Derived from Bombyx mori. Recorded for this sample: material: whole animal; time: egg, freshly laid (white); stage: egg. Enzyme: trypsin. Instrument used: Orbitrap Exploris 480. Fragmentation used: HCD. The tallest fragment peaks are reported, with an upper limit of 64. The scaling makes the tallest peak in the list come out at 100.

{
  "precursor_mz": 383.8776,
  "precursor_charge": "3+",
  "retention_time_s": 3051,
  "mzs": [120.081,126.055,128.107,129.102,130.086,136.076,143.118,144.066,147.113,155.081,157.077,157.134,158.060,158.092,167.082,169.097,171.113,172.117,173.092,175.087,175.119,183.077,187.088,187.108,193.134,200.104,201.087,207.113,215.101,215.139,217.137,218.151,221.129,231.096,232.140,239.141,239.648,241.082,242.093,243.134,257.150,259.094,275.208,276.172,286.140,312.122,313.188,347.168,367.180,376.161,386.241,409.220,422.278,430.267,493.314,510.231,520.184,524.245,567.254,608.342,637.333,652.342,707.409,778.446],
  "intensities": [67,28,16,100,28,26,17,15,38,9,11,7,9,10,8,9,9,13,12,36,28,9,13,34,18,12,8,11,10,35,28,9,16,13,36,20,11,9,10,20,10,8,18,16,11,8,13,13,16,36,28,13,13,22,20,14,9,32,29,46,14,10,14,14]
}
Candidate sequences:
- LEEAVDAFKK (confidence 99%)
Mods: none | Elemental formula: C52H84N12O17 | Calculated monoisotopic mass: 1148.6077 Da | Share of listed intensity explained: 34% | Bonds covered: 8 of 9 | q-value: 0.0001 | Residues whose order the peaks leave open: L1-E2
Peaks accounted for:
* 120.081 = imm F
* 129.102 = y1-H2O
* 130.086 = y1-NH3
* 147.113 = y1
* 215.139 = a2
* 243.134 = b2
* 275.208 = y2
* 286.140 = int. AVD
* 422.278 = y3
* 493.314 = y4
* 608.342 = y5
* 707.409 = y6
* 778.446 = y7